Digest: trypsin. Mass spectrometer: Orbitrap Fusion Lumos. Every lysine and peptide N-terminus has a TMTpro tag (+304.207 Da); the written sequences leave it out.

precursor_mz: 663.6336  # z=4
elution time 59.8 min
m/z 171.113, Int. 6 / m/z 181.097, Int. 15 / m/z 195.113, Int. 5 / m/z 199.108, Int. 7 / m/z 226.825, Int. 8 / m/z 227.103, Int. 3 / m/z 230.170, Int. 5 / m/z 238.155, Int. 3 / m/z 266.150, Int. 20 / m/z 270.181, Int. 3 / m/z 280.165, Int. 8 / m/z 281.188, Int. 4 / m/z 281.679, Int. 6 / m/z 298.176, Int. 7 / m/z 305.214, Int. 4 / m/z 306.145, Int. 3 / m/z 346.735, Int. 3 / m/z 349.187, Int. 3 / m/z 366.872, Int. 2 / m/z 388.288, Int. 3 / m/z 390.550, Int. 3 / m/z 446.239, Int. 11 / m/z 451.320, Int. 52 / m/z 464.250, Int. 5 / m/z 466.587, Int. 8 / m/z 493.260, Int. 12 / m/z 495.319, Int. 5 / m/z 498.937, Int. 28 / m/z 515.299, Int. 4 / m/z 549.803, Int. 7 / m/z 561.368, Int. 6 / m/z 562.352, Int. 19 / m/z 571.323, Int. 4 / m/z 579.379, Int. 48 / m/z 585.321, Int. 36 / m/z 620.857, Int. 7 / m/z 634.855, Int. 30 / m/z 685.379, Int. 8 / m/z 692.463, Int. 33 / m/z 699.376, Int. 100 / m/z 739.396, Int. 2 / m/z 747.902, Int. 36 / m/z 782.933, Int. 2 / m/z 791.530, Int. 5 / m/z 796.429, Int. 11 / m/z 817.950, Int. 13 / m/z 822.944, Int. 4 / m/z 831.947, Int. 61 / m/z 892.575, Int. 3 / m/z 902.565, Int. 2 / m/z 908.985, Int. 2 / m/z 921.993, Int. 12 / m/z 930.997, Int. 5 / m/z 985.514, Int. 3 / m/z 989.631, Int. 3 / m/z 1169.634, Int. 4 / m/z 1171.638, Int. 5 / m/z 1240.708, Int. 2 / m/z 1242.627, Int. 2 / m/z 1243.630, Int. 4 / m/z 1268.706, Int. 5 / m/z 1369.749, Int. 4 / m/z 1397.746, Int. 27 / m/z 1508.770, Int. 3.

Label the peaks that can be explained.
ion	m/z
y1	451.320
y2	579.379
y3	692.463
y3^2	346.735
y4	791.530
y5	892.575
y6	989.631
y6^2	495.319
b6	985.514
b6^2	493.260
b7^2	549.803
b7^3	366.872
b8	1169.634
b8^2	585.321
b8^3	390.550
b9	1268.706
b9^2	634.855
b10	1397.746
b10^2	699.376
b10^3	466.587
b11^2	747.902
b11^3	498.937
b12^2	796.429
b13^2	831.947
b15^2	930.997
y2-H2O	561.368
y2-NH3	562.352
y2-NH3^2	281.679
b11-NH3^2	739.396
b13-H2O^2	822.944
b15-H2O^2	921.993
a9	1240.708
a10	1369.749
int. AV	171.113
int. PT-H2O	181.097
int. PP	195.113
int. PT	199.108
int. EP	227.103
int. PPA	266.150
int. PTV-H2O	280.165
int. PTV	298.176
int. PPAPT	464.250
whole tag	305.214

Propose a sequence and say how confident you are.
TGNRHDLAVEPPAPTVLQK (firm)

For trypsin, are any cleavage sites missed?
1 missed: after R4.